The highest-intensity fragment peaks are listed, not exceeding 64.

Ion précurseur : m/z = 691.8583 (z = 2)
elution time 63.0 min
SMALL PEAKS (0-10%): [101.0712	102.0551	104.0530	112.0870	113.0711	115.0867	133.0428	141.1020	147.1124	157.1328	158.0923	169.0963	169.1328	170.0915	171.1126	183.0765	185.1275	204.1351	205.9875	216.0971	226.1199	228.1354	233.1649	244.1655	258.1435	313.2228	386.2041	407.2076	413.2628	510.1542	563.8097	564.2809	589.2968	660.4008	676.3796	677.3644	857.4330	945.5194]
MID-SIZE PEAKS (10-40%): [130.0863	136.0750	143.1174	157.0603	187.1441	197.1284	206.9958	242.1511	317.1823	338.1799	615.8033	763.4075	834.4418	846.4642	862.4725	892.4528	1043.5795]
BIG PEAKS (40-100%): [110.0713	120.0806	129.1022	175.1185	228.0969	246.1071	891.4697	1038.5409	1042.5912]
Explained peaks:
175.1185	y1 +R
407.2076	y3 +MT
676.3796	y6 +GLV
763.4075	y7 +S
834.4418	y8 +A
891.4697	y9 +G
1038.5409	y10 +F
246.1071	b3 +SSA
158.0923	y1-NH3
157.0603	b2-H2O
228.0969	b3-H2O
143.1174	int. AV-CO
171.1126	int. AV
216.0971	int. GAS
258.1435	int. SAV
104.0530	M immonium
112.0870	R-NH3 immonium
120.0806	F immonium
Interpretation: SSAVFGASGLVMTR (confidence 99%)
PTMs: none | Elemental formula: C59H99N17O19S | Theoretical neutral mass: 1381.7024 Da | Matched intensity: 48% | From protein: 23S rRNA (Guanosine2251-2'-O)-methyltransferase (SAMN04488557_3805, A0A1I7NVV4) | Location: 213-226 | Precursor neutral mass: 1381.702 Da | Residues the ladder does not order: S1-A3, G9-V11, M12-T13

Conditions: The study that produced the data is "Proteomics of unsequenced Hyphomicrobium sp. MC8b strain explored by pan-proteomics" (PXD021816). The sample derives from Hyphomicrobium sp. MC8b. Sample conditions: strain: MC8b; material: cells; medium: mineral minimal medium; time: exponential phase; genome: PRJEB40967. Proteins were subjected to digestion with trypsin. Instrument for these spectra: Q Exactive HF.